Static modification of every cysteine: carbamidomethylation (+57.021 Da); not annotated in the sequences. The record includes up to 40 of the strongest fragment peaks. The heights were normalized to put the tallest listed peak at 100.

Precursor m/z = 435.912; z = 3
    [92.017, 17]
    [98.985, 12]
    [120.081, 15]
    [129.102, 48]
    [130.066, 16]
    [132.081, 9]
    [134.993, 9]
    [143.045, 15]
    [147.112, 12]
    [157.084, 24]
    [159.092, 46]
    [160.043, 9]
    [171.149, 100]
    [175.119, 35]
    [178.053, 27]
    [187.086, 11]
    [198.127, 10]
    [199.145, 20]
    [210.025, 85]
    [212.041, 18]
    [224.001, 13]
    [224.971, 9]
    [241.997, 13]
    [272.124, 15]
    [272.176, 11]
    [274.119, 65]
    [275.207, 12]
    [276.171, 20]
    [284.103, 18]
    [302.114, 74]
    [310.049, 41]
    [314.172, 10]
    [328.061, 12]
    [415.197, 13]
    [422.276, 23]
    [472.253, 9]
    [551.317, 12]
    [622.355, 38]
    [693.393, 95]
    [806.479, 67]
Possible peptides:
1. VVDWLAAEFKK	99%
PTMs: none
Elemental formula: C63H96N14O16
Matched intensity: 62%
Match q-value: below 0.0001
Precursor neutral mass: 1304.714 Da
Order not shown by the fragments: none
Peaks accounted for:
    [92.017, 17] n/a
    [98.985, 12] n/a
    [120.081, 15] F immonium
    [129.102, 48] y1-H2O
    [130.066, 16] n/a
    [132.081, 9] n/a
    [134.993, 9] n/a
    [143.045, 15] n/a
    [147.112, 12] y1
    [157.084, 24] n/a
    [159.092, 46] W immonium
    [160.043, 9] n/a
    [171.149, 100] a2
    [175.119, 35] n/a
    [178.053, 27] n/a
    [187.086, 11] n/a
    [198.127, 10] n/a
    [199.145, 20] b2
    [210.025, 85] n/a
    [212.041, 18] n/a
    [224.001, 13] n/a
    [224.971, 9] n/a
    [241.997, 13] n/a
    [272.124, 15] AAE internal
    [272.176, 11] n/a
    [274.119, 65] DW-CO internal
    [275.207, 12] y2
    [276.171, 20] FK internal
    [284.103, 18] n/a
    [302.114, 74] DW internal
    [310.049, 41] n/a
    [314.172, 10] b3
    [328.061, 12] n/a
    [415.197, 13] DWL internal
    [422.276, 23] y3
    [472.253, 9] n/a
    [551.317, 12] y4
    [622.355, 38] y5
    [693.393, 95] y6
    [806.479, 67] y7

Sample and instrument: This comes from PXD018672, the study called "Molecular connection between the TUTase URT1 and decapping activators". Origin (species): Arabidopsis thaliana. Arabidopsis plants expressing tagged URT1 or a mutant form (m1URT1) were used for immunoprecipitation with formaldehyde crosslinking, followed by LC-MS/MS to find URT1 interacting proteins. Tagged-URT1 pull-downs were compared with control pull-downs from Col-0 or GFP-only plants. The protein sample was treated with trypsin for digestion.